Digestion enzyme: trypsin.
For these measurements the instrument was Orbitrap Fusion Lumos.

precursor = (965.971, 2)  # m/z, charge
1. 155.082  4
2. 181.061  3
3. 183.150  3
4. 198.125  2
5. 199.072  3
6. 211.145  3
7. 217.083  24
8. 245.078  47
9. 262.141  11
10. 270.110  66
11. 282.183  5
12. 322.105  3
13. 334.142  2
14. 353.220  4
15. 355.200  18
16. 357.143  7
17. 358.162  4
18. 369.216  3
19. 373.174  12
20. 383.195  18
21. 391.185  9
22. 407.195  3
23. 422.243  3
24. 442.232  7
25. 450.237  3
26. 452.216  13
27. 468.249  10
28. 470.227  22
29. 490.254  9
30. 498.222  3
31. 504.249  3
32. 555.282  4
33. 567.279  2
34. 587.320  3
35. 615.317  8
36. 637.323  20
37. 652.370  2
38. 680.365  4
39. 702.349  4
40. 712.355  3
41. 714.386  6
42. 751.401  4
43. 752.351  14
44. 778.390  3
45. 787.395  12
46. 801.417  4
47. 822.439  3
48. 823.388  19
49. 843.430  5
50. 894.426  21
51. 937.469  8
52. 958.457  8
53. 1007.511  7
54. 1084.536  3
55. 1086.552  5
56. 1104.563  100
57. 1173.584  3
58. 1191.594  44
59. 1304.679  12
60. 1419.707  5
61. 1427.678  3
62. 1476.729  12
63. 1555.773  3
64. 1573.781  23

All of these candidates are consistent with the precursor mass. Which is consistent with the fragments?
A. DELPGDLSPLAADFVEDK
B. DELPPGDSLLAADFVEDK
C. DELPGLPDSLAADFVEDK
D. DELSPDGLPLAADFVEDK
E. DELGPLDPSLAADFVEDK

(A)
Number of matched b and y ions: 17 for A, 14 for B, 15 for C, 14 for D and 15 for E.

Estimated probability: 99%
Ion assignments: 155.08 -> internal-PG, 183.15 -> internal-LP-CO, 211.15 -> internal-LP, 217.08 -> a2, 245.08 -> b2, 262.14 -> y2, 270.11 -> internal-PGD, 282.18 -> internal-PLA, 334.14 -> internal-ADF, 353.22 -> internal-PLAA, 358.16 -> b3, 369.22 -> internal-SPLA, 373.17 -> y3-H2O, 383.20 -> internal-LPGD, 391.19 -> y3, 468.25 -> internal-PLAAD, 470.23 -> internal-PGDLS, 490.25 -> y4, 567.28 -> internal-PGDLSP, 615.32 -> internal-PLAADF, 637.32 -> y5, 752.35 -> y6, 778.39 -> y15-H2O^2, 787.40 -> y15^2, 823.39 -> y7, 894.43 -> y8, 1007.51 -> y9, 1086.55 -> y10-H2O, 1104.56 -> y10, 1173.58 -> y11-H2O, 1191.59 -> y11, 1304.68 -> y12, 1419.71 -> y13, 1476.73 -> y14, 1555.77 -> y15-H2O, 1573.78 -> y15